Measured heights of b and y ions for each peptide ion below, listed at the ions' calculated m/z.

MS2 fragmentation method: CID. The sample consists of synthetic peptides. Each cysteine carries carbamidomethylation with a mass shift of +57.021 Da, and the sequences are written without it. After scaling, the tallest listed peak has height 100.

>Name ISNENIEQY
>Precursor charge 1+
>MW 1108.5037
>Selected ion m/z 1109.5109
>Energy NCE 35
ion 310.140: 1 "y2"
ion 315.166: 1 "b3"
ion 439.182: 2 "y3"
ion 444.209: 4 "b4"
ion 552.266: 2 "y4"
ion 558.252: 23 "b5"
ion 666.309: 8 "y5"
ion 671.336: 62 "b6"
ion 795.352: 5 "y6"
ion 800.378: 38 "b7"
ion 909.395: 14 "y7"
ion 928.437: 100 "b8"
ion 996.427: 2 "y8"
//

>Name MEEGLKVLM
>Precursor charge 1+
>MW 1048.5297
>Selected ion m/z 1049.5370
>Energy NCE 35
ion 362.211: 1 "y3"
ion 390.133: 2 "b3"
ion 447.154: 2 "b4"
ion 490.306: 8 "y4"
ion 560.238: 21 "b5"
ion 603.390: 2 "y5"
ion 660.411: 5 "y6"
ion 688.333: 19 "b6"
ion 787.402: 100 "b7"
ion 789.454: 8 "y7"
ion 900.486: 88 "b8"
ion 918.496: 6 "y8"
//

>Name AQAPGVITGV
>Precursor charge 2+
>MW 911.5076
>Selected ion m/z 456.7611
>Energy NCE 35
ion 175.108: 2 "y2"
ion 200.103: 3 "b2"
ion 271.140: 10 "b3"
ion 276.155: 8 "y3"
ion 368.193: 1 "b4"
ion 389.239: 73 "y4"
ion 425.214: 1 "b5"
ion 488.308: 1 "y5"
ion 524.283: 100 "b6"
ion 545.329: 1 "y6"
ion 637.367: 14 "b7"
ion 642.382: 20 "y7"
ion 713.419: 1 "y8"
ion 738.414: 4 "b8"
ion 795.436: 3 "b9"
//

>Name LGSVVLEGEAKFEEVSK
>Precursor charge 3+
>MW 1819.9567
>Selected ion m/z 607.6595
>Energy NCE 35
ion 171.113: 1 "b2"
ion 234.145: 1 "y2"
ion 258.145: 3 "b3"
ion 296.153: 1 "y5(2+)"
ion 333.213: 1 "y3"
ion 357.213: 4 "b4"
ion 369.687: 1 "y6(2+)"
ion 433.735: 2 "y7(2+)"
ion 456.282: 7 "b5"
ion 462.256: 2 "y4"
ion 469.253: 9 "y8(2+)"
ion 533.774: 3 "y9(2+)"
ion 542.306: 2 "b11(2+)"
ion 562.285: 16 "y10(2+)"
ion 569.366: 4 "b6"
ion 591.298: 3 "y5"
ion 615.840: 1 "b12(2+)"
ion 626.806: 16 "y11(2+)"
ion 680.361: 3 "b13(2+)"
ion 683.348: 52 "y12(2+)"
ion 698.408: 1 "b7"
ion 732.883: 100 "y13(2+)"
ion 738.367: 7 "y6"
ion 755.430: 1 "b8"
ion 782.417: 15 "y14(2+)"
ion 794.417: 1 "b15(2+)"
ion 825.933: 61 "y15(2+)"
ion 837.933: 3 "b16(2+)"
ion 854.444: 39 "y16(2+)"
ion 866.462: 2 "y7"
ion 884.472: 1 "b9"
ion 937.499: 1 "y8"
ion 955.509: 1 "b10"
ion 1066.542: 1 "y9"
ion 1083.604: 1 "b11"
ion 1123.563: 1 "y10"
ion 1230.673: 1 "b12"
ion 1252.606: 1 "y11"
//

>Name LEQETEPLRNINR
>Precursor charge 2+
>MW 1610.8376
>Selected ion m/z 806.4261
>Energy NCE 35
ion 243.134: 1 "b2"
ion 289.162: 3 "y2"
ion 371.193: 6 "b3"
ion 393.241: 1 "y6(2+)"
ion 402.246: 4 "y3"
ion 441.767: 34 "y7(2+)"
ion 500.235: 6 "b4"
ion 506.288: 4 "y8(2+)"
ion 516.289: 15 "y4"
ion 548.785: 3 "b9(2+)"
ion 556.812: 42 "y9(2+)"
ion 601.283: 3 "b5"
ion 621.333: 8 "y10(2+)"
ion 672.390: 3 "y5"
ion 685.363: 100 "y11(2+)"
ion 719.370: 2 "b12(2+)"
ion 730.325: 8 "b6"
ion 749.884: 4 "y12(2+)"
ion 785.474: 7 "y6"
ion 882.527: 27 "y7"
ion 940.462: 2 "b8"
ion 1011.569: 1 "y8"
ion 1096.563: 16 "b9"
ion 1112.617: 3 "y9"
ion 1210.606: 8 "b10"
ion 1241.660: 1 "y10"
ion 1323.690: 8 "b11"
ion 1437.733: 22 "b12"
//

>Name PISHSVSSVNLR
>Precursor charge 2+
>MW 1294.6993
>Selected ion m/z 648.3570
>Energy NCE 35
ion 211.144: 4 "b2"
ion 288.203: 3 "y2"
ion 298.176: 8 "b3"
ion 311.171: 1 "b6(2+)"
ion 338.193: 4 "y6(2+)"
ion 354.687: 1 "b7(2+)"
ion 398.203: 1 "b8(2+)"
ion 402.246: 12 "y3"
ion 431.243: 1 "y8(2+)"
ion 435.235: 14 "b4"
ion 499.773: 32 "y9(2+)"
ion 501.314: 9 "y4"
ion 504.759: 5 "b10(2+)"
ion 522.267: 12 "b5"
ion 543.289: 100 "y10(2+)"
ion 561.301: 4 "b11(2+)"
ion 588.346: 15 "y5"
ion 599.831: 16 "y11(2+)"
ion 621.336: 20 "b6"
ion 675.378: 64 "y6"
ion 708.367: 10 "b7"
ion 774.447: 50 "y7"
ion 795.400: 4 "b8"
ion 861.479: 90 "y8"
ion 894.468: 6 "b9"
ion 998.538: 21 "y9"
ion 1008.511: 4 "b10"
ion 1085.570: 32 "y10"
ion 1121.595: 7 "b11"
ion 1198.654: 2 "y11"
//

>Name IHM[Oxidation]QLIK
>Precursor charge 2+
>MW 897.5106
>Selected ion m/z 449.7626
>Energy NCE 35
ion 147.113: 7 "y1"
ion 251.150: 36 "b2"
ion 251.173: 36 "y4(2+)"
ion 260.197: 4 "y2"
ion 320.168: 2 "b5(2+)"
ion 373.281: 4 "y3"
ion 393.221: 100 "y6(2+)"
ion 398.186: 4 "b3"
ion 501.340: 6 "y4"
ion 526.244: 4 "b4"
ion 639.328: 45 "b5"
ion 648.375: 68 "y5"
ion 752.412: 33 "b6"
ion 785.434: 4 "y6"
//

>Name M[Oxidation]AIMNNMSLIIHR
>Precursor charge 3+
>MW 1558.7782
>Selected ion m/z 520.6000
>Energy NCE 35
ion 175.119: 4 "y1"
ion 213.135: 1 "y3(2+)"
ion 219.080: 9 "b2"
ion 269.677: 2 "y4(2+)"
ion 312.178: 5 "y2"
ion 326.219: 4 "y5(2+)"
ion 332.164: 15 "b3"
ion 369.735: 6 "y6(2+)"
ion 425.262: 17 "y3"
ion 435.255: 5 "y7(2+)"
ion 463.204: 11 "b4"
ion 492.276: 36 "y8(2+)"
ion 538.346: 14 "y4"
ion 549.298: 15 "y9(2+)"
ion 577.247: 6 "b5"
ion 614.818: 100 "y10(2+)"
ion 651.430: 11 "y5"
ion 671.360: 85 "y11(2+)"
ion 691.290: 12 "b6"
ion 693.341: 8 "b12(2+)"
ion 706.879: 22 "y12(2+)"
ion 738.462: 13 "y6"
ion 822.331: 2 "b7"
ion 869.503: 1 "y7"
ion 909.363: 4 "b8"
ion 983.545: 1 "y8"
ion 1022.447: 2 "b9"
ion 1097.588: 1 "y9"
ion 1135.531: 1 "b10"
ion 1248.615: 1 "b11"
//